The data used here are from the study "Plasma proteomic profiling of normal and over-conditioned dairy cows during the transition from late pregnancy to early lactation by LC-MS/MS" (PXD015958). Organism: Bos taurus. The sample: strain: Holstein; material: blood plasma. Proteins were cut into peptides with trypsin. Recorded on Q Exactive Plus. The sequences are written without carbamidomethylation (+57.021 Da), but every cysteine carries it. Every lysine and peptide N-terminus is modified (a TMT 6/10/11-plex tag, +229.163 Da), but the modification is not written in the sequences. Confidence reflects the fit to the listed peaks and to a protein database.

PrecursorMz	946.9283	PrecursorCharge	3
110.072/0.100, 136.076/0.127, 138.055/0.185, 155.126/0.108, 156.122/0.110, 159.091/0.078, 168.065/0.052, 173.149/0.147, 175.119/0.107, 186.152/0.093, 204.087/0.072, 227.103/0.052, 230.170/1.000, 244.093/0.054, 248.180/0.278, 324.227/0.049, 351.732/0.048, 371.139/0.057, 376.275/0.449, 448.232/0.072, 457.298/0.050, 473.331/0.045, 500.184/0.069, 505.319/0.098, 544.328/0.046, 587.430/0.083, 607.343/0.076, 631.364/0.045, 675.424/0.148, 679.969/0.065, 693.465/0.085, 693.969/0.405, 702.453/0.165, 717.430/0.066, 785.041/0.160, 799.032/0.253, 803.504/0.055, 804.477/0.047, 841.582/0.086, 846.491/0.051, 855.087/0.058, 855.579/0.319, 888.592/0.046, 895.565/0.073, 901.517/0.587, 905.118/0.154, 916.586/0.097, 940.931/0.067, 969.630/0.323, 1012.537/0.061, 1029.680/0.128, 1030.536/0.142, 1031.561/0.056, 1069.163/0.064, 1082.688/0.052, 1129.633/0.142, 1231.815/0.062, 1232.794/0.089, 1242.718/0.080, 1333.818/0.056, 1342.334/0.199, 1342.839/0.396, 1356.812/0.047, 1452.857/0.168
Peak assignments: 227.10 (internal-EP), 230.17 (whole tag), 324.23 (internal-PLL), 351.73 (b2(2+)), 376.28 (y1), 505.32 (y2), 587.43 (b1), 675.42 (y4), 693.97 (b6(2+)), 702.45 (b2), 799.03 (b8(2+)), 803.50 (b3), 804.48 (y5), 855.58 (b9(2+)), 888.59 (a4), 901.52 (y6), 905.12 (b10(2+)), 916.59 (b4), 940.93 (prec-18(3+)), 969.63 (b11(2+)), 1012.54 (y7-18), 1029.68 (b5), 1069.16 (y15(2+)), 1082.69 (b13(2+)), 1129.63 (y8), 1242.72 (y9), 1452.86 (y11)
Best match: KDTIIKPLLVEPEGLEK
Confidence: 0.99
Mods: only the fixed ones; Molecular formula: C120[13C]16H232N24[15N]4O35; Precursor error: -0.8 ppm; Cleavages seen: 14 of 16; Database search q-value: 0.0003; Protein: Alpha-2-macroglobulin (A2M, Q7SIH1); Observed mass: 2837.763 Da; Stretches of unproven order: P7-L8, G14-L15